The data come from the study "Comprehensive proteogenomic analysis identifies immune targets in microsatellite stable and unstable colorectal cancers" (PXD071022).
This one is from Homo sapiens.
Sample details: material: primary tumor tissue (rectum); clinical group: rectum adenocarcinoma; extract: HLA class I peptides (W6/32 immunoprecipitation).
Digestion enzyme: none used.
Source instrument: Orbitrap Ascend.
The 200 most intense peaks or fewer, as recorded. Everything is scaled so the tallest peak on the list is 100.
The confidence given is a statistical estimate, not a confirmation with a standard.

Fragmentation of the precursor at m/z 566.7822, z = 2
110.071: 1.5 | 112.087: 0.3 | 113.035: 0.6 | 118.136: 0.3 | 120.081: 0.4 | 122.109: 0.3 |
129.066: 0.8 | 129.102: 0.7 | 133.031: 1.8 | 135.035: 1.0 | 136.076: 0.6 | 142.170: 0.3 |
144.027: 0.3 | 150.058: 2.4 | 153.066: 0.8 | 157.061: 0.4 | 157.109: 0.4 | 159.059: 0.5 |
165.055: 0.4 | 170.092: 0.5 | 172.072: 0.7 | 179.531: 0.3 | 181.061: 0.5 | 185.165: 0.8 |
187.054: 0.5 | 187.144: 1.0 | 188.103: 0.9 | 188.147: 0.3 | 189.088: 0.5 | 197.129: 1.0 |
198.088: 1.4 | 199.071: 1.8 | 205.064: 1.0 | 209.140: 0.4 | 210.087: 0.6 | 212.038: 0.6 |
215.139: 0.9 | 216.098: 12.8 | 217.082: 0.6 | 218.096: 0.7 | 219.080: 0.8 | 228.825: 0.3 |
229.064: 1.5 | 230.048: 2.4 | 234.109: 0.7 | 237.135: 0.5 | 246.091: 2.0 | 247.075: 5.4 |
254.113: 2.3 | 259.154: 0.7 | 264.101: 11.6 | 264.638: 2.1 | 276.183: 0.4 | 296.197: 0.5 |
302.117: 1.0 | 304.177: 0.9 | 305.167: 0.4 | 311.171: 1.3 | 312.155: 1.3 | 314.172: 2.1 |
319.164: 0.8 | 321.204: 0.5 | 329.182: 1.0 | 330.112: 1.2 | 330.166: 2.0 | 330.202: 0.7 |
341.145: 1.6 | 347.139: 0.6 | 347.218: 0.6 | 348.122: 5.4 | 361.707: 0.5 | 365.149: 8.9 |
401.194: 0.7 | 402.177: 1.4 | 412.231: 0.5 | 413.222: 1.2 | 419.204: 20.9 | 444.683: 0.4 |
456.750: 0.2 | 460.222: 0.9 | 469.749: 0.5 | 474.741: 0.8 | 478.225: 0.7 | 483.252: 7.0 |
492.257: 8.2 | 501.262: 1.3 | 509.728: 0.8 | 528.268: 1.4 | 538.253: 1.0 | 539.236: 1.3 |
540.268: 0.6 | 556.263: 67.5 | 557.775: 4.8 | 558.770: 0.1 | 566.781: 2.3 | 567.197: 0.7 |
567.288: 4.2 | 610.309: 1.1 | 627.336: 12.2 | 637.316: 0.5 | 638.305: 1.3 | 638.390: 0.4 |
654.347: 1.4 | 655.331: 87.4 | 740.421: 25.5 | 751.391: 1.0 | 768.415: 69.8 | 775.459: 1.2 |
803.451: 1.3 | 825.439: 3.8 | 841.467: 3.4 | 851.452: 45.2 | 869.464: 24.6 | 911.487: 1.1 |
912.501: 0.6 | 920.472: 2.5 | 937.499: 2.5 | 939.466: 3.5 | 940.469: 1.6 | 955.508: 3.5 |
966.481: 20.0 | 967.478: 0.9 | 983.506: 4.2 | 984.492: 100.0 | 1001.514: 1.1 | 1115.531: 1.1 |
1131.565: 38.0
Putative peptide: RFDHVITNM
How sure: 0.99
Mods: none | Elemental formula: C49H77N15O14S | Mass error: +0.3 ppm | Explained intensity: 69% | Bond coverage: 7 of 8 | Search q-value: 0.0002 | Protein: Complement C1q subcomponent subunit B (C1QB, P02746) | Position in protein: 141-149 | Protein's organism: Homo sapiens | Neutral mass: 1131.550 Da | Stretches of unproven order: R1-F2
Peak annotations: 150.058 is y1, 264.101 is y2, 365.149 is y3, 304.177 is b2, 419.204 is b3, 556.263 is b4, 655.331 is b5, 768.415 is b6, 869.464 is b7, 983.506 is b8, 492.257 is b8(2+), 246.091 is y2-H2O, 247.075 is y2-NH3, 347.139 is y3-H2O, 348.122 is y3-NH3, 460.222 is y4-H2O, 401.194 is b3-H2O, 402.177 is b3-NH3, 538.253 is b4-H2O, 539.236 is b4-NH3, 637.316 is b5-H2O, 638.305 is b5-NH3, 319.164 is b5-H2O(2+), 751.391 is b6-NH3, 851.452 is b7-H2O, 966.481 is b8-NH3, 483.252 is b8-H2O(2+), 276.183 is a2, 528.268 is a4, 627.336 is a5, 740.421 is a6, 841.467 is a7, 955.508 is a8, 557.775 is parent-H2O(2+), 566.781 is parent(2+), 187.144 is internal-IT-CO, 188.103 is internal-TN-CO, 197.129 is internal-IT-H2O, 198.088 is internal-TN-H2O, 209.140 is internal-HV-CO, 215.139 is internal-IT, 216.098 is internal-TN, 237.135 is internal-HV, 311.171 is internal-ITN-H2O, 329.182 is internal-ITN, 110.071 is H immonium, 112.087 is R-NH3 immonium, 120.081 is F immonium, 188.147 is internal-IT-CO+i, 967.478 is b8-NH3+i